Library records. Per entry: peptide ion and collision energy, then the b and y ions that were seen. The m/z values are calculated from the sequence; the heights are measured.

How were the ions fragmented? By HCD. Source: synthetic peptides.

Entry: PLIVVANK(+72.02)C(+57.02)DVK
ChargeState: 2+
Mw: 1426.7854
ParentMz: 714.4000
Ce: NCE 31
peaks:
  147.113: 10  # y1
  211.144: 100  # b2
  246.181: 6  # y2
  324.228: 32  # b3
  423.297: 13  # b4
  454.284: 2  # b8 2+
  522.365: 3  # b5
  593.402: 2  # b6
  906.435: 5  # y7
  1104.572: 2  # y9
  1217.656: 1  # y10
  1330.740: 1  # y11

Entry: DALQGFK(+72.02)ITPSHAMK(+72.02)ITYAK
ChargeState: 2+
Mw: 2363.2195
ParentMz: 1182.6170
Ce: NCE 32
peaks:
  147.113: 27  # y1
  187.071: 34  # b2
  218.150: 20  # y2
  300.155: 40  # b3
  381.213: 26  # y3
  428.214: 15  # b4
  482.261: 64  # y4
  485.235: 35  # b5
  572.306: 2  # b10 2+
  595.345: 27  # y5
  611.318: 16  # y10 2+
  632.304: 25  # b6
  659.845: 4  # y11 2+
  684.351: 2  # b12 2+
  710.369: 8  # y12 2+
  766.911: 1  # y13 2+
  785.390: 2  # b14 2+
  795.461: 7  # y6
  832.420: 56  # b7
  885.448: 2  # b15 2+
  926.502: 16  # y7
  940.503: 15  # y15 2+
  945.504: 19  # b8
  969.014: 39  # y16 2+
  992.514: 2  # b17 2+
  997.539: 11  # y8
  1033.043: 31  # y17 2+
  1046.552: 7  # b9
  1074.046: 1  # b18 2+
  1089.585: 11  # y18 2+
  1125.104: 10  # y19 2+
  1134.598: 6  # y9
  1318.682: 100  # y11
  1367.695: 5  # b12
  1419.730: 76  # y12
  1438.733: 7  # b13
  1532.814: 50  # y13
  1569.773: 3  # b14
  1732.930: 25  # y14
  1769.889: 6  # b15
  1879.999: 4  # y15
  1882.973: 12  # b16
  1937.020: 11  # y16
  1984.021: 1  # b17

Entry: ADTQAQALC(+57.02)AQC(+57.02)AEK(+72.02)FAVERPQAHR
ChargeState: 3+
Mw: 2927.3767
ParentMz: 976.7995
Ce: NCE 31
peaks:
  175.119: 100  # y1
  187.071: 15  # b2
  288.119: 3  # b3
  312.178: 11  # y2
  383.215: 1  # y3
  416.178: 10  # b4
  487.215: 32  # b5
  532.291: 5  # y9 2+
  605.826: 6  # y10 2+
  608.326: 5  # y5
  686.310: 3  # b7
  705.884: 1  # y11 2+
  764.427: 1  # y6
  770.405: 12  # y12 2+
  799.394: 2  # b8
  805.924: 9  # y13 2+
  859.877: 7  # b15 2+
  985.487: 13  # y16 2+
  1221.592: 1  # y20 2+
  1377.640: 2  # b24 2+
  1389.589: 3  # b13
  1429.177: 1  # y24 2+
  1718.747: 4  # b15
  1865.816: 4  # b16

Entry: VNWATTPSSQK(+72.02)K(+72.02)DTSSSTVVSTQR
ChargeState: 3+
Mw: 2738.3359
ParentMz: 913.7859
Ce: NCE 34
peaks:
  175.119: 49  # y1
  214.119: 42  # b2
  400.198: 28  # b3
  404.225: 28  # y3
  491.257: 79  # y4
  590.326: 100  # y5
  689.394: 33  # y6
  790.442: 39  # y7
  877.474: 49  # y8
  964.506: 51  # y9
  1034.014: 21  # y18 2+
  1051.538: 35  # y10
  1152.585: 42  # y11
  1267.612: 72  # y12
  1467.729: 36  # y13

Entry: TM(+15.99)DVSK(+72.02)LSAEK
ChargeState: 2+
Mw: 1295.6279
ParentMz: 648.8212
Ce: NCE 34
peaks:
  147.113: 46  # y1
  249.090: 36  # b2
  276.155: 14  # y2
  347.193: 22  # y3
  364.117: 52  # b3
  434.225: 55  # y4
  463.186: 9  # b4
  547.309: 32  # y5
  747.425: 19  # y6
  834.457: 92  # y7
  933.525: 35  # y8
  1048.552: 100  # y9
  1195.588: 7  # y10

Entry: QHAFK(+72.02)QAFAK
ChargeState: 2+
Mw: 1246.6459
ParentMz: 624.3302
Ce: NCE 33
peaks:
  147.113: 33  # y1
  218.150: 42  # y2
  266.125: 21  # b2
  337.162: 11  # b3
  342.677: 4  # b5 2+
  365.218: 30  # y3
  406.706: 4  # b6 2+
  436.255: 28  # y4
  442.225: 3  # b7 2+
  484.230: 12  # b4
  551.277: 1  # b9 2+
  560.301: 25  # y9 2+
  564.314: 23  # y5
  684.346: 9  # b5
  764.430: 33  # y6
  812.405: 4  # b6
  883.442: 7  # b7
  911.499: 51  # y7
  982.536: 100  # y8
  1101.548: 4  # b9
  1119.595: 2  # y9

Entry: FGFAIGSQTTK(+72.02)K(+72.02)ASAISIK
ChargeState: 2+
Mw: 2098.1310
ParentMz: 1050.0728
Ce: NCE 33
peaks:
  147.113: 35  # y1
  205.097: 24  # b2
  260.197: 17  # y2
  347.229: 48  # y3
  352.166: 100  # b3
  423.203: 64  # b4
  460.313: 25  # y4
  531.350: 18  # y5
  618.382: 26  # y6
  689.419: 37  # y7
  889.535: 30  # y8
  1089.651: 9  # y9
  1190.699: 16  # y10
  1291.747: 16  # y11
  1419.805: 8  # y12
  1506.837: 8  # y13
  1563.859: 28  # y14
  1676.943: 9  # y15

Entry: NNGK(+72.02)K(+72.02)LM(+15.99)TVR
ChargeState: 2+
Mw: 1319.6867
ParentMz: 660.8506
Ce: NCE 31
peaks:
  175.119: 100  # y1
  229.093: 28  # b2
  274.187: 11  # y2
  286.115: 28  # b3
  318.181: 3  # y5 2+
  375.235: 39  # y3
  486.231: 46  # b4
  518.297: 20  # y7 2+
  522.270: 59  # y4
  546.808: 7  # y8 2+
  603.829: 1  # y9 2+
  635.354: 46  # y5
  835.471: 33  # y6
  946.466: 5  # b7
  1035.587: 5  # y7
  1092.608: 27  # y8